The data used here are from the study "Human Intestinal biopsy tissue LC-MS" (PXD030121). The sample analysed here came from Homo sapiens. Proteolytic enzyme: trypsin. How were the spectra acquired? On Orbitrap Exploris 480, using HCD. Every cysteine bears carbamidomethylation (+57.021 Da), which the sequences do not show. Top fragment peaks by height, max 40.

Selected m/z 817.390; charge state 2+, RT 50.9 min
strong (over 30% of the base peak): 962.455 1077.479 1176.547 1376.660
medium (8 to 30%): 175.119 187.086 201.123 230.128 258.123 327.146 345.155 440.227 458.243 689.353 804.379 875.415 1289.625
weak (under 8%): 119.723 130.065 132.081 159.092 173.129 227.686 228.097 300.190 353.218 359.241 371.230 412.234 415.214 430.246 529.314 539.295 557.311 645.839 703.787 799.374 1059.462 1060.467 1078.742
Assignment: AWSLVDSADNSEAIR
Certainty: 99%
Mods: none
Matched intensity: 88%
Cleavages seen: 11 of 14
Measured neutral mass: 1632.765 Da
Order not fixed by the main ion series: A1-W2, S11-E12, A13-I14
Ions assigned: 159.09 Imm-W, 173.13 internal-SL-CO, 175.12 y1, 201.12 internal-SL, 230.13 a2, 258.12 b2, 300.19 internal-SLV, 327.15 b3-H2O, 345.16 b3, 359.24 y3, 415.21 internal-SLVD, 430.25 a4, 440.23 b4-H2O, 458.24 b4, 529.31 a5, 539.30 b5-H2O, 557.31 b5, 689.35 y6, 804.38 y7, 875.42 y8, 962.46 y9, 1059.46 b10, 1060.47 y10-NH3, 1077.48 y10, 1176.55 y11, 1289.63 y12, 1376.66 y13